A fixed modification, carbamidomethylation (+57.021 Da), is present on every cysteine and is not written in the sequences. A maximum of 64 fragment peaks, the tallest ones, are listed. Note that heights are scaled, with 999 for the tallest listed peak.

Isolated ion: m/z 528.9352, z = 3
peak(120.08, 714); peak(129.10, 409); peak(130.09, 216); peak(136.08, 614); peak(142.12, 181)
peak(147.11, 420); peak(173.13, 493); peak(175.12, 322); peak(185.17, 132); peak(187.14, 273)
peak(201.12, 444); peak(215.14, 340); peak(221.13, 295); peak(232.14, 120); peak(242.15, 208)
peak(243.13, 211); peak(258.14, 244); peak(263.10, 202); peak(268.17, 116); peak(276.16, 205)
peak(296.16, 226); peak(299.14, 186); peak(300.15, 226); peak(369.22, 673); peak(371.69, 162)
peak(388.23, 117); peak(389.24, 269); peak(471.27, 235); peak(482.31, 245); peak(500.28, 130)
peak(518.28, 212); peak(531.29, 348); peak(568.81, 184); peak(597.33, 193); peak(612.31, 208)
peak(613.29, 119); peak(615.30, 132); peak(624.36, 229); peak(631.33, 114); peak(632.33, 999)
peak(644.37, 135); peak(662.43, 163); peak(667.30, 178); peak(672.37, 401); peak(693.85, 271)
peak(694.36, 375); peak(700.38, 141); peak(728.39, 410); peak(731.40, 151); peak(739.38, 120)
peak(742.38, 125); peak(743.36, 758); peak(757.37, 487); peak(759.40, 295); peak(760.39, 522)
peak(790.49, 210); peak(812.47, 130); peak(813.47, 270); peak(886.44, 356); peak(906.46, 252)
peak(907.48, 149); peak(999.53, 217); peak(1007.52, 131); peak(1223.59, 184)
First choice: LTFDTTFSPNT[+27.9949]GKK (likely, 65%) or LTFDTTFS[+27.9949]PNTGKK (unlikely, 20%)
What each peak is (first sequence):
120.08 imm(F)
129.10 y1-H2O
130.09 y1-NH3
147.11 y1
187.14 a2
215.14 b2
371.69 y7-NH3++
672.37 y6
742.38 y7-NH3
759.40 y7
906.46 y8
1007.52 y9
1223.59 y11

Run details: Species of origin: Mus musculus. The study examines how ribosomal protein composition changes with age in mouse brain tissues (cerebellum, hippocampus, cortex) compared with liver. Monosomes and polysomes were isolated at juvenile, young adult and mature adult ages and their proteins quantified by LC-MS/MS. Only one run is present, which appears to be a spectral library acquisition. Sample conditions: strain: CD-1 IGS. The sample was digested using trypsin. Measured on Orbitrap Fusion.